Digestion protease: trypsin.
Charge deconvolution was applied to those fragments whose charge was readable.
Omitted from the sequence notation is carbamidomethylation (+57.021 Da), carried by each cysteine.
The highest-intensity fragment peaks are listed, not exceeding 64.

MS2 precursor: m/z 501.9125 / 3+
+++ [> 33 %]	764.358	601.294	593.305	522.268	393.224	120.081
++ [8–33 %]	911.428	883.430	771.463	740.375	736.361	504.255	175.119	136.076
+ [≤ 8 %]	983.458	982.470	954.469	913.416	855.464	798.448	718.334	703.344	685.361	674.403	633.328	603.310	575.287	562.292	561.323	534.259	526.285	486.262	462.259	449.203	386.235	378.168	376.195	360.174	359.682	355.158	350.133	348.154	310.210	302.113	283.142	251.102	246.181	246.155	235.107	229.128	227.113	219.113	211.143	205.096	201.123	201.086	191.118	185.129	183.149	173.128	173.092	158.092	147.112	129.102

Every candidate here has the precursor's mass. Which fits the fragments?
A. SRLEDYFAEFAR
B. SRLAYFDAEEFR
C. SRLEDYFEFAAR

Answer: A
Per candidate, the matched b and y ions number 11 for A, 2 for B and 8 for C.

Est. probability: 99%
Assignments:
mz,ion
120.081,immonium F
136.076,immonium Y
158.092,y1-NH3
173.092,int AE-CO
175.119,y1
191.118,int FA-CO
201.086,int AE
219.113,int FA
227.113,b2-NH3
229.128,y2-NH3
246.155,y2
348.154,int FAE
376.195,y3-NH3
393.224,y3
486.262,b4
504.255,y4-H2O
522.268,y4
575.287,y5-H2O
593.305,y5
601.294,b5
736.361,a6
740.375,y6
764.358,b6
883.430,a7
911.428,b7
954.469,a8
982.470,b8